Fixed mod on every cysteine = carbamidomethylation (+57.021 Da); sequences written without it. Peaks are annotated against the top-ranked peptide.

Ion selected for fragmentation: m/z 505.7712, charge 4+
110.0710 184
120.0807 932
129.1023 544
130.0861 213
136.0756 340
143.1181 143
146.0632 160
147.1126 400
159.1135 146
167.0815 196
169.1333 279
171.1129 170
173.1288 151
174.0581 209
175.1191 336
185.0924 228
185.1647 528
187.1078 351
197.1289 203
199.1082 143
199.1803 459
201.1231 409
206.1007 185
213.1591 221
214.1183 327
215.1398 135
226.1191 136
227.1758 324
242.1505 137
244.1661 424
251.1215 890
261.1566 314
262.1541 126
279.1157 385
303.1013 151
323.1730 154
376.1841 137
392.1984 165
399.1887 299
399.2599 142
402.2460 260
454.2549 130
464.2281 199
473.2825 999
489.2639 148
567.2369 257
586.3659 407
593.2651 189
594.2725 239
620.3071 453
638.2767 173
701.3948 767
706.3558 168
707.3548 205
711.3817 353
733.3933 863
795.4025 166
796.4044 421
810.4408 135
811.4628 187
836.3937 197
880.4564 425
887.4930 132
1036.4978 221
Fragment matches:
- 175.1191: y1
- 402.2460: y3
- 473.2825: y4
- 586.3659: y5
- 701.3948: y6
- 887.4930: y8
- 227.1758: b2
- 399.2599: b4
- 199.1803: a2
- 323.1730: internal-PPQ
- 399.1887: internal-PSVD
- 567.2369: internal-PPQED
- 638.2767: internal-PPQEDA
Hits:
1. ILATPPQEDAPSVDIANIR (90%)
Precursor error: -3.9 ppm
Matched intensity: 25%
Bond coverage: 8 of 18
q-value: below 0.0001
Precursor neutral mass: 2019.056 Da

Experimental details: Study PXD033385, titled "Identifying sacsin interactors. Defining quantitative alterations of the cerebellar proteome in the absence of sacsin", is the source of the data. The study's record names Homo sapiens and Mus musculus. The sample: strain: C57BL/6; material: cerebellum; genotype: wild type; extract: whole tissue lysate (8 M urea); method: Orbitrap Exploris 480. Digestion enzyme: trypsin. The method of fragmentation was HCD.